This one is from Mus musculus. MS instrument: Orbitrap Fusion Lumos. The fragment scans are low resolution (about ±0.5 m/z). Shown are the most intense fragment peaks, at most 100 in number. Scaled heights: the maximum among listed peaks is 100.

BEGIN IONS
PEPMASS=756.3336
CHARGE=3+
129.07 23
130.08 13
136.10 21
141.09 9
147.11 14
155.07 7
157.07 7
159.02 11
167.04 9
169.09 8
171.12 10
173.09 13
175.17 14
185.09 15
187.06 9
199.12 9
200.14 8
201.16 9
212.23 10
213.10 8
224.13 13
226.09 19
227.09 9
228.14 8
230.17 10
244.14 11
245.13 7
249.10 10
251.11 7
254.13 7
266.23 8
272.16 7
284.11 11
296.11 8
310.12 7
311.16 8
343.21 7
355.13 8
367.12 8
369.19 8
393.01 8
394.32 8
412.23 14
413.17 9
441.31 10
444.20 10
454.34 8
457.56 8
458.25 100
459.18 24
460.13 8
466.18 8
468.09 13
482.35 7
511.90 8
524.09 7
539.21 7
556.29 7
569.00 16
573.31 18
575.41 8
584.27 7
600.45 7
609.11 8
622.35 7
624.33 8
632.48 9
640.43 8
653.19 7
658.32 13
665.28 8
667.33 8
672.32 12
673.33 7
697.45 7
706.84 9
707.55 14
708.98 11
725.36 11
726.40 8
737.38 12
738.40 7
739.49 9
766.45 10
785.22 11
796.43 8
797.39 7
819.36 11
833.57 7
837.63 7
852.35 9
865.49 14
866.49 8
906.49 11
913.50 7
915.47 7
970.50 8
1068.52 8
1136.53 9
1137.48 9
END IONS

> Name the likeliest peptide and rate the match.
KPSVPDTAS(+79.97)PADDSFVDPGER
Confidence in the match: firm, 98%

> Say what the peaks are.
175.17 [y1] | 226.09 [b2] | 296.11 [b3-NH3] | 343.21 [y3-H2O] | 412.23 [b4] | 458.25 [y4] | 459.18 [y4 13C] | 556.29 [y5-NH3] | 569.00 [y10^2] | 573.31 [y5] | 624.33 [b6] | 632.48 [b13-H3PO4^2] | 672.32 [y6] | 725.36 [b7] | 796.43 [b8] | 819.36 [y7] | 865.49 [b9-H3PO4] | 866.49 [b9-H3PO4 13C] | 906.49 [y8] | 1136.53 [y10]